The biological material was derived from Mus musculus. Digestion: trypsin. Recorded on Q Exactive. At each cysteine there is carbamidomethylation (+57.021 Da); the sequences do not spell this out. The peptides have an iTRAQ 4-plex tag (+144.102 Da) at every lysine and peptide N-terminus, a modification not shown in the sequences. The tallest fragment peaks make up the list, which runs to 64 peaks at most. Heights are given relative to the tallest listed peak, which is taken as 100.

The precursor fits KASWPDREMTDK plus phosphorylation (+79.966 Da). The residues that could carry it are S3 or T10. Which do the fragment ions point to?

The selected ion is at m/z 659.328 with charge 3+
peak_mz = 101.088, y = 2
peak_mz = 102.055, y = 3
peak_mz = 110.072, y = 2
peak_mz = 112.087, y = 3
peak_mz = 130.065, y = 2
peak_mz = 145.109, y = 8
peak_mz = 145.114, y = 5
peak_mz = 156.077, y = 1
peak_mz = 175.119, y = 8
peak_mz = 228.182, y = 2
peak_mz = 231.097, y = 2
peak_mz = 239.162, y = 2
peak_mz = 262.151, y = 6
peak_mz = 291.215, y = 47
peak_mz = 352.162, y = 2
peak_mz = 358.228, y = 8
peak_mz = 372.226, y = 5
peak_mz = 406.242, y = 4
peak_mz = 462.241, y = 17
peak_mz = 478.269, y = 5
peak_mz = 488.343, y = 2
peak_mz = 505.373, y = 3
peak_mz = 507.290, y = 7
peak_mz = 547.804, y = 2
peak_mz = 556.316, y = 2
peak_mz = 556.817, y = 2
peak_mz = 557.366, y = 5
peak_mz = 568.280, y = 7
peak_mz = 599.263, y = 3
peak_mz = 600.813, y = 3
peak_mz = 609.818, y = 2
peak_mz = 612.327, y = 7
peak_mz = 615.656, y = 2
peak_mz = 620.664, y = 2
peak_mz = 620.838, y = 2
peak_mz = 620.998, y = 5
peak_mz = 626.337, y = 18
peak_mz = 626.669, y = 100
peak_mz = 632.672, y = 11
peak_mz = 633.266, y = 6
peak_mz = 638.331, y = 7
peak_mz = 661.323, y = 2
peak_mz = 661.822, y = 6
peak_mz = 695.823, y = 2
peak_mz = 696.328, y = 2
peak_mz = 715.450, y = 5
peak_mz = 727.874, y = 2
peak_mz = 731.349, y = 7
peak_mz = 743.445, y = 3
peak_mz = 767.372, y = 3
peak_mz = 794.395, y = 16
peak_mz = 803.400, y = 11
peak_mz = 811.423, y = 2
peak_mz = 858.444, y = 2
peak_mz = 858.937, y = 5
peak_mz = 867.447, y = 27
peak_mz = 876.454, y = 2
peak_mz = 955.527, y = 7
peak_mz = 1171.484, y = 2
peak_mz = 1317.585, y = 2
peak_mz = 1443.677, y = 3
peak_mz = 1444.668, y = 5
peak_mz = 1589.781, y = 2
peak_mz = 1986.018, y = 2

S3 bears the modification, and the peptide is KAS[Phospho]WPDREMTDK. Ion(s) y6^2+ at 462.241, y3 at 507.290 and y4 at 638.331: match for S3, no match for T10.

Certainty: 0.99
Fragment assignments:
ion	m/z
precursor-98^3+	626.67
y1	291.22
y6^2+	462.24
b11-98^2+	794.40
intact tag	145.11
y11-98^2+	731.35
b6-98	955.53
y4	638.33
y3	507.29
y8^2+	568.28
b4-98^2+	372.23
b3-98	557.37
b6-98^2+	478.27
y2	406.24
Imm-R-17	112.09
Imm-E	102.06
y5	767.37
b4-98	743.45
b7-98^2+ M+1	556.82
b7-98^2+	556.32
b2	488.34
y9^2+	661.32
b8-98^2+	620.84